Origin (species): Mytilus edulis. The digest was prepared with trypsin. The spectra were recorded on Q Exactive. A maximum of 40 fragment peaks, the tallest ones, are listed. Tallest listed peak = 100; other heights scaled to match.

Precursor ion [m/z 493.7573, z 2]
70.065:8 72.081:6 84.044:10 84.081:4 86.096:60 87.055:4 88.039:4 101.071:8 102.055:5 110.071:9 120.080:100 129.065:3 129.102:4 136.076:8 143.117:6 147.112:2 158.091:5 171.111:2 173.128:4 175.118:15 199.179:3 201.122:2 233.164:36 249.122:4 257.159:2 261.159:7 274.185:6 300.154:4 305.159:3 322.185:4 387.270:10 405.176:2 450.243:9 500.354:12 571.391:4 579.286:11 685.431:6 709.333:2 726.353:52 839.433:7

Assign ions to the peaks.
{"84.044": "imm E-H2O", "86.096": "imm L/I", "101.071": "imm Q", "102.055": "imm E", "120.080": "imm F", "158.091": "y1-NH3", "175.118": "y1", "233.164": "a2", "261.159": "b2", "305.159": "y2-NH3", "322.185": "y2", "405.176": "internal FEQ", "450.243": "y3", "579.286": "y4", "709.333": "y5-NH3", "726.353": "y5", "839.433": "y6"}

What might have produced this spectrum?
FLFEQFR (99%)

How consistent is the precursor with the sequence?
Expected m/z 493.7584; deviation -2.1 ppm.